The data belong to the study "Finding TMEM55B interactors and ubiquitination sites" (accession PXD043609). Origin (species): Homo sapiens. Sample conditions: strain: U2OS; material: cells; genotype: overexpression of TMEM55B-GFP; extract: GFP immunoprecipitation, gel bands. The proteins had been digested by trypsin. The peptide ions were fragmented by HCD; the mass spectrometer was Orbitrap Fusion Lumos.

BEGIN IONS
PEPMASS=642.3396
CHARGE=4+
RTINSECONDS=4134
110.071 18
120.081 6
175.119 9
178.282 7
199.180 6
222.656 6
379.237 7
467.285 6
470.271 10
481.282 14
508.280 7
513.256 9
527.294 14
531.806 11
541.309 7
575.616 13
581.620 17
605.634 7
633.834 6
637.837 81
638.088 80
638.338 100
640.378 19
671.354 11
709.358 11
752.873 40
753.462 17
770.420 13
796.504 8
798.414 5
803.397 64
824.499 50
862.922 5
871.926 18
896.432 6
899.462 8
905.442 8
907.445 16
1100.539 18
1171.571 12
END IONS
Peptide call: RLQELLAHTSSWEEELAELRR
Certainty: firm
Mods: none | Elemental formula: C111H180N34O36 | Calculated mass: 2565.3299 Da | Precursor mass error: -0.3 ppm | Matched intensity: 83% | Bonds covered: 11 of 20 | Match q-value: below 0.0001 | Precursor neutral mass: 2565.329 Da
Interpreted peaks: [(110.071, "immonium H"), (175.119, "y1+"), (222.656, "y3++"), (379.237, "y6++"), (470.271, "int AELR"), (481.282, "b8++"), (508.280, "y8++"), (527.294, "b4+"), (531.806, "b9++"), (581.620, "y14+++"), (637.837, "prec-H2O++++"), (638.088, "prec-NH3++++"), (638.338, "prec-NH3++++ 13C"), (640.378, "b5+"), (709.358, "y11++"), (752.873, "y12++"), (753.462, "b6+"), (796.504, "a7+"), (803.397, "y13++"), (824.499, "b7+"), (862.922, "y14-H2O++"), (871.926, "y14++"), (896.432, "b15-H2O++"), (905.442, "b15++"), (907.445, "y15++")]